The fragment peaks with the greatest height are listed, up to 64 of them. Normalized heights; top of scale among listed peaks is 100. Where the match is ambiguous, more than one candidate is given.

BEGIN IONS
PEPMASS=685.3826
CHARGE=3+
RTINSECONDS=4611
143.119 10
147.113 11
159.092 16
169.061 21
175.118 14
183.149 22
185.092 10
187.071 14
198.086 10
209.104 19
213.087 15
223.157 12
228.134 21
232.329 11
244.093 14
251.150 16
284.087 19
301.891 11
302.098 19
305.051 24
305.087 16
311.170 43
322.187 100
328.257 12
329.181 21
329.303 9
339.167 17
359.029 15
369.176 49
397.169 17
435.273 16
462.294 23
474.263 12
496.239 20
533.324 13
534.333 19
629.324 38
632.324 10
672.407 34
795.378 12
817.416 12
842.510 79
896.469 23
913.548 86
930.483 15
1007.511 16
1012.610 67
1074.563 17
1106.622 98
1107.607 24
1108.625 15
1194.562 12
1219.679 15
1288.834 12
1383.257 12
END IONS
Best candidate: EGDLVIAHLPIAEYATLTK (confidence 90%)
Chemical formula: C94H152N22O29
Calculated mass: 2053.1096 Da
Explained intensity: 32%
Bond coverage: 8 of 18
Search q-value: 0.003
Protein match: Dehydrogenase FUB6 (SMACR_05844, A0A8S8ZIN7)
Residues: 96-114
Protein's organism: Sordaria macrospora
Precursor neutral mass: 2053.126 Da
Residues whose order the peaks leave open: E1-G2, L4-H8, P10-I11, A12-Y14, T16-T18
Annotated peaks: 147.11 -> y1, 462.29 -> y4, 533.32 -> y5, 896.47 -> y8, 1106.62 -> y10, 1219.68 -> y11, 187.07 -> b2, 302.10 -> b3, 169.06 -> b2-H2O, 284.09 -> b3-H2O, 397.17 -> b4-H2O, 496.24 -> b5-H2O, 817.42 -> b8-H2O, 322.19 -> int. IAH, 435.27 -> int. IAHL

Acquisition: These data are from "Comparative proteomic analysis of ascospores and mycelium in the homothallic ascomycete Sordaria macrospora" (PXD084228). Source species: Sordaria macrospora. The study compares the proteomes of wild-type Sordaria macrospora sexual spores (ascospores) and vegetative mycelium to understand spore stress resistance. Three biological replicates per stage were analysed by label-free quantitative LC-MS after gel fractionation of each sample. Digestion: trypsin. Run on Q Exactive HF, fragmented with HCD.